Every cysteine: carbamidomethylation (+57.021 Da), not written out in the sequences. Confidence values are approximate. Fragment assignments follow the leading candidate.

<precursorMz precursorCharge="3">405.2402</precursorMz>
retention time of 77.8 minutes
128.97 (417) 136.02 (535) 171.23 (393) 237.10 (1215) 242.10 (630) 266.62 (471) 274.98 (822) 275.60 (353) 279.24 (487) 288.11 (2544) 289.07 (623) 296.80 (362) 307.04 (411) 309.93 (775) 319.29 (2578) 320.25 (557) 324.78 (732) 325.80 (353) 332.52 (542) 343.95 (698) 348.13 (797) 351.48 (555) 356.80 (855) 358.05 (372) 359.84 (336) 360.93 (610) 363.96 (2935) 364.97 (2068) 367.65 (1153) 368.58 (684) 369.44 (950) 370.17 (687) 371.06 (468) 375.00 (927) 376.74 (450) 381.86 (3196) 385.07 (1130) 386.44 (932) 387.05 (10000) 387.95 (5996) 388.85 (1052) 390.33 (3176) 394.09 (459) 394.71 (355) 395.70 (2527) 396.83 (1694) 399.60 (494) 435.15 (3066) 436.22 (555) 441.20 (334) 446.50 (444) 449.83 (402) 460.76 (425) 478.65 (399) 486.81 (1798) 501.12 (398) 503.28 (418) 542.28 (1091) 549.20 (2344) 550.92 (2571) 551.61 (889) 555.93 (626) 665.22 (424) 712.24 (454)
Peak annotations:
- 288.11: y2 +LR
- 435.15: y3 +F
- 549.20: y4 +N
- 274.98: y4++
- 712.24: y5 +Y
- 356.80: y5++
- 486.81: y7++ +FL
- 550.92: y8++ +K
- 367.65: y8+++
- 242.10: b2 +IK
- 665.22: b5 +FLY
- 390.33: b6++ +N
- 136.02: imm. Y
- 436.22: y3 isotope
Best candidate: IKFLYNFLR
Confidence: confident, 99%
Alternatives: -
Modifications: none
Formula: C61H92N14O12
Mass error: -2.6 ppm
Explained intensity: 27%
Cleavages seen: 6 of 8
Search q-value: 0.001
Measured neutral mass: 1212.699 Da

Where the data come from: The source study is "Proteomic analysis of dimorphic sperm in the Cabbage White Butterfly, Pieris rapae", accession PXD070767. The sample under study is from Pieris rapae rapae. Sample conditions: health: wild-caught adult male. enzyme=trypsin. These are CID spectra acquired on Orbitrap Fusion Lumos. Fragment masses are of low resolution, good to about 0.5 m/z.